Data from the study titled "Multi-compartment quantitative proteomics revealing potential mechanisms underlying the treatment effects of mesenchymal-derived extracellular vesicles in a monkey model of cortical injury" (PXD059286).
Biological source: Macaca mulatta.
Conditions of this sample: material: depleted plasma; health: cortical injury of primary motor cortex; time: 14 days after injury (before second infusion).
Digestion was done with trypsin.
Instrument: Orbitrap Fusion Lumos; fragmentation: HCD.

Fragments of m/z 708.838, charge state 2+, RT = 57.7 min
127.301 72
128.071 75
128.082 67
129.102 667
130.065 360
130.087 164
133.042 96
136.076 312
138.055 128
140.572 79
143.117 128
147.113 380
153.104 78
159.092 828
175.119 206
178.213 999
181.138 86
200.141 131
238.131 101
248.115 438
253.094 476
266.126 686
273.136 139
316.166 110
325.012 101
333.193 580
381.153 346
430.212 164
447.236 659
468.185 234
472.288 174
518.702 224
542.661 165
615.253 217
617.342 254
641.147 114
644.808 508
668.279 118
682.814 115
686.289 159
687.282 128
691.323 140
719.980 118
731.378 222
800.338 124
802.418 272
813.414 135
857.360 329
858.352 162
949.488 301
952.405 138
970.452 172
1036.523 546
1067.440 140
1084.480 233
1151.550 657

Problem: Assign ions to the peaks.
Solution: y1 +K = 147.113, y2 +W = 333.193, y3 +N = 447.236, y5 +GI = 617.342, y6 +N = 731.378, y7 +A = 802.418, y8 +F = 949.488, y9 +S = 1036.523, y10 +D = 1151.550, y11++ +H = 644.808, b3 +GAH = 266.126, b4 +D = 381.153, b5 +S = 468.185, b6 +F = 615.253, b7 +A = 686.289, b8 +N = 800.338, b9 +G = 857.360, b10 +I = 970.452, b11 +N = 1084.480, y1-H2O = 129.102, y1-NH3 = 130.087, y2-NH3 = 316.166, y3-NH3 = 430.212, b3-H2O = 248.115, b7-H2O = 668.279, a3 = 238.131, int HD = 253.094, imm W = 159.092

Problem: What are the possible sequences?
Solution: GAHDSFANGINWK [confident, 99%]

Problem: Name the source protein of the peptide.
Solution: Ficolin 2 (LOC100427524, A0A5F8AQE9), residues 306 to 318.